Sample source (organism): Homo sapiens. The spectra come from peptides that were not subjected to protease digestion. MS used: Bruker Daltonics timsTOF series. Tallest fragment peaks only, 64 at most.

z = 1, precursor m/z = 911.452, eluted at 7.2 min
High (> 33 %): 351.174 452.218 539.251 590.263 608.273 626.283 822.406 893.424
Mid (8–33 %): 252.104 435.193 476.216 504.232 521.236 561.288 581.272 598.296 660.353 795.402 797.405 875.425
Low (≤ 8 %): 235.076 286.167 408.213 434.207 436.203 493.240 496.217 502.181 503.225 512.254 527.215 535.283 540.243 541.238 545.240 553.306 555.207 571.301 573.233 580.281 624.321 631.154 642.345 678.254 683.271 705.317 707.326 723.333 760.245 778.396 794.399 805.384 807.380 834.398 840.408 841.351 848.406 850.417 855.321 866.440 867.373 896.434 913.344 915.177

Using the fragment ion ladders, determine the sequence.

The precursor at m/z 911.452, charge 1+, has a neutral mass of 910.445 Da.

Stepping through the y ions from the C-terminus, beginning from water plus a proton (19.018):
y? 286.167: +267.149 = a gap, left open
y? 561.288: +275.121 = a gap consistent with F + Q, or K + M(+15.99)
y? 660.353: +99.065 = V
y? 797.405: +137.052 = H
End of the y ladder to MH+: 114.05 = N

b ions read from the N-terminal end; the starting point is a proton (1.007):
b2 252.104: +251.097 = a gap consistent with H + N
b3 351.174: +99.070 = V
b4 452.218: +101.044 = T
b5 539.251: +87.033 = S
b6 626.283: +87.032 = S
b7 723.333: +97.050 = P
b8 822.406: +99.073 = V
From the final b ion to the full peptide (MH+, water subtracted): 71.04 = A

Calculated mass 910.451 Da; matched peptide NHVTSSPVA.

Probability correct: 0.99
Peak labels:
- 252.104: b2
- 286.167: y3
- 351.174: b3
- 434.207: b4-H2O
- 435.193: b4-NH3
- 436.203: b4-NH3 isotope
- 452.218: b4
- 521.236: b5-H2O
- 539.251: b5
- 561.288: y6
- 598.296: a6
- 608.273: b6-H2O
- 626.283: b6
- 642.345: y7-H2O
- 660.353: y7
- 705.317: b7-H2O
- 723.333: b7
- 794.399: a8
- 797.405: y8
- 805.384: b8-NH3
- 822.406: b8
- 893.424: precursor-H2O